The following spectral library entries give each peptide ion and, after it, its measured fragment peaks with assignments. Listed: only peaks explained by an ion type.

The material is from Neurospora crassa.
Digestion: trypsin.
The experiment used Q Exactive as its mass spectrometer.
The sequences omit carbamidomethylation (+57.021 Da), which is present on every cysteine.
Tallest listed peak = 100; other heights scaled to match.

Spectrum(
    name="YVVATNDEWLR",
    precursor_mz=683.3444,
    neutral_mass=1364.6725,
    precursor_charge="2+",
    m_z=np.array([102.056,136.076,158.093,171.114,175.120,235.145,263.140,271.177,288.204,362.208,474.282,603.327,718.356,832.393,933.444,1004.482,1103.550]),
    intensity=np.array([10,100,12,6,67,99,52,28,8,6,11,23,6,9,24,38,34]),
    ion=["imm(E)","imm(Y)","y1-NH3","int(VA)","y1","a2","b2","y2-NH3","y2","b3","y3","y4","y5","y6","y7","y8","y9"]
)
ID confidence: 0.99

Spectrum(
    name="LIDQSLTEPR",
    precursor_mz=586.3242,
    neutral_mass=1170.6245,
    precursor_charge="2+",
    m_z=np.array([101.072,112.088,157.109,158.093,173.129,175.119,199.181,201.124,227.176,229.119,244.093,254.163,255.146,272.172,299.174,313.116,314.209,331.128,342.204,401.217,406.718,502.264,615.349,702.379,812.431,813.415,830.438,927.450,945.465,1058.547]),
    intensity=np.array([5,6,2,8,4,41,100,12,17,2,9,2,41,85,4,5,2,5,7,3,2,20,15,34,5,12,30,8,70,5]),
    ion=["imm(Q)","imm(R-NH3)","y1-H2O","y1-NH3","int(SL-CO)","y1","a2","int(SL)","b2","int(ID)","int(DQ)","y2-H2O","y2-NH3","y2","y5-H2O 2+","int(DQS-H2O)","a3","int(DQS)","b3","y3","y7-H2O 2+","y4","y5","y6","y7-H2O","y7-NH3","y7","y8-H2O","y8","y9"]
)
ID confidence: 0.90